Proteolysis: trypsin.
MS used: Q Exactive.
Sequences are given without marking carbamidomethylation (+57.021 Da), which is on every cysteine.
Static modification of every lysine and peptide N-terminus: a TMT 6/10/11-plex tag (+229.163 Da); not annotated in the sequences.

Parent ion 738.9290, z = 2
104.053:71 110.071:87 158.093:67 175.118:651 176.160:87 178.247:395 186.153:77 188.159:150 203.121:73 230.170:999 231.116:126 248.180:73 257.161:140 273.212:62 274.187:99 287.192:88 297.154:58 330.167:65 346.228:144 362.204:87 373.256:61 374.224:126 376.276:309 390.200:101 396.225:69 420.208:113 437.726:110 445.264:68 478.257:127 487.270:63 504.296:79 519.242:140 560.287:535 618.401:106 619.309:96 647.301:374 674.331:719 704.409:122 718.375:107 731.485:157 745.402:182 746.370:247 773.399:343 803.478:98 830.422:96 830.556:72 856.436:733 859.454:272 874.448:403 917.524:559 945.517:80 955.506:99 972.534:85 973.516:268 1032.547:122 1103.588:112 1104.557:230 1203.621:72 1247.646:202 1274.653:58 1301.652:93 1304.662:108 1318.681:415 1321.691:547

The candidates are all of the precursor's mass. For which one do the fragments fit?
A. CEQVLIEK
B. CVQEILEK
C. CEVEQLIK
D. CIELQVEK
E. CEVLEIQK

A (CEQVLIEK).

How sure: 0.99
Assigned peaks:
* 376.276 = y1
* 618.401 = y3
* 731.485 = y4
* 830.556 = y5
* 390.200 = b1
* 519.242 = b2
* 647.301 = b3
* 746.370 = b4
* 859.454 = b5
* 972.534 = b6
* 955.506 = b6-17
* 362.204 = a1
* 619.309 = a3
* 718.375 = a4
* 230.170 = whole tag